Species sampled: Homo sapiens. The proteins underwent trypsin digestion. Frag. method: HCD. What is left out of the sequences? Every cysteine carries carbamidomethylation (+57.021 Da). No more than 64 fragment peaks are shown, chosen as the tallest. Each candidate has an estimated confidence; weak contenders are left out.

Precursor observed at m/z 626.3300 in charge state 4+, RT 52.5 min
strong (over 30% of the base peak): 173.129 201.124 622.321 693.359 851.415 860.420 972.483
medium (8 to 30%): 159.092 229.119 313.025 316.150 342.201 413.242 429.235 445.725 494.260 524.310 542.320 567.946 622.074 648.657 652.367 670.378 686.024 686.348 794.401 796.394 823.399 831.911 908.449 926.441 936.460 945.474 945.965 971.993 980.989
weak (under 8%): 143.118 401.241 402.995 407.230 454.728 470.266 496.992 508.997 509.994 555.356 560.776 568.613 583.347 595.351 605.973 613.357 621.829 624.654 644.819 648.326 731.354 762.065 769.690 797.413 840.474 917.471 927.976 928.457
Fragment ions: y3 +PYK 407.230; y4 +S 494.260; y5 +Q 622.321; y6 +A 693.359; y7 +T 794.401; y8 +N 908.449; y8(2+) 454.728; y14(2+) 796.394; y15(2+) +A 831.911; y16(2+) +G 860.420; y18(2+) +GL 945.474; y19(2+) +A 980.989; b2 +TV 201.124; b3 +D 316.150; b4 +L 429.235; b5 +L 542.320; b6 +A 613.357; b7 +G 670.378; y8-H2O(2+) 445.725; y12-H2O(2+) 644.819; y15-NH3(2+) 823.399; y16-H2O(2+) 851.415; y18-H2O(2+) 936.460; y19-H2O(2+) 971.993; y19-NH3(2+) 972.483; b5-H2O 524.310; b6-H2O 595.351; b7-H2O 652.367; a2 173.129; a4 401.241; prec-H2O(4+) 621.829; prec-NH3(4+) 622.074; internal DL 229.119; internal DLL 342.201; internal DLLA 413.242
Top candidate: TVDLLAGLGAERPETANTAQSPYK (near certain)
Modifications: none | Mass error: +5.9 ppm | Cleavages seen: 15 of 23 | Protein match: Trafficking protein particle complex subunit 10 (TRAPPC10, P48553) | Location: 419-442 | Precursor neutral mass: 2501.291 Da